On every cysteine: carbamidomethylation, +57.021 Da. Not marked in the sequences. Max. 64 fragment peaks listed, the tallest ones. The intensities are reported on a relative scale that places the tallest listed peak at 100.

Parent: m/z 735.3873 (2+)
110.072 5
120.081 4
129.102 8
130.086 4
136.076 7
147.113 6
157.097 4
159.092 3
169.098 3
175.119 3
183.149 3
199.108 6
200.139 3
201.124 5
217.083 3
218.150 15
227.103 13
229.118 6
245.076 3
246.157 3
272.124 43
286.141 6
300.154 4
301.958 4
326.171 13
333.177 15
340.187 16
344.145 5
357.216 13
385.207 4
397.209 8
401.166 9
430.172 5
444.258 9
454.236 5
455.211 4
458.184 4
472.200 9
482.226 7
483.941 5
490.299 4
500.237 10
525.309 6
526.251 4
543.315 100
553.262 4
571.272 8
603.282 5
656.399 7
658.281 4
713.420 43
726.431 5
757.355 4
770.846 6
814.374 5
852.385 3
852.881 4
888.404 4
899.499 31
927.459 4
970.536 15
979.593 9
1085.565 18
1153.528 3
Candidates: {"VGDLDAWGIPIDAK": "near certain"}
Mods: none
Chemical formula: C67H104N16O21
Calculated mass: 1468.7562 Da
Matched intensity: 73%
Bonds covered: 11 of 13
From protein: Early nodulin-like protein 8 (ENODL8, Q6NLD7)
Position in protein: 35-48
Species: Arabidopsis thaliana
Precursor neutral mass: 1468.760 Da
Order not fixed by the main ion series: V1-G2, P10-I11
Interpreted peaks:
110.072 5 = none
120.081 4 = none
129.102 8 = a2
130.086 4 = y1-NH3
136.076 7 = none
147.113 6 = y1
157.097 4 = b2
159.092 3 = immonium W
169.098 3 = none
175.119 3 = none
183.149 3 = none
199.108 6 = none
200.139 3 = y2-H2O
201.124 5 = y2-NH3
217.083 3 = none
218.150 15 = y2
227.103 13 = none
229.118 6 = int. DL
245.076 3 = none
246.157 3 = none
272.124 43 = b3
286.141 6 = int. GDL
300.154 4 = int. LDA
301.958 4 = none
326.171 13 = int. PID
333.177 15 = y3
340.187 16 = none
344.145 5 = int. DLD
357.216 13 = y7²⁺
385.207 4 = b4
397.209 8 = int. PIDA
401.166 9 = int. GDLD
430.172 5 = int. DAWG
444.258 9 = none
454.236 5 = none
455.211 4 = none
458.184 4 = none
472.200 9 = none
482.226 7 = b5-H2O
483.941 5 = none
490.299 4 = none
500.237 10 = b5
525.309 6 = y5-H2O
526.251 4 = none
543.315 100 = y5
553.262 4 = b6-H2O
571.272 8 = b6
603.282 5 = none
656.399 7 = y6
658.281 4 = none
713.420 43 = y7
726.431 5 = none
757.355 4 = b7
770.846 6 = none
814.374 5 = b8
852.385 3 = none
852.881 4 = none
888.404 4 = none
899.499 31 = y8
927.459 4 = b9
970.536 15 = y9
979.593 9 = none
1085.565 18 = y10
1153.528 3 = none

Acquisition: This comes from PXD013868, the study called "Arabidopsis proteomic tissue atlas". Material from Arabidopsis thaliana was analysed. Sample details: strain: Columbia-0; genotype: wild type. The proteins were cleaved with trypsin. Instrument: Q Exactive HF, HCD.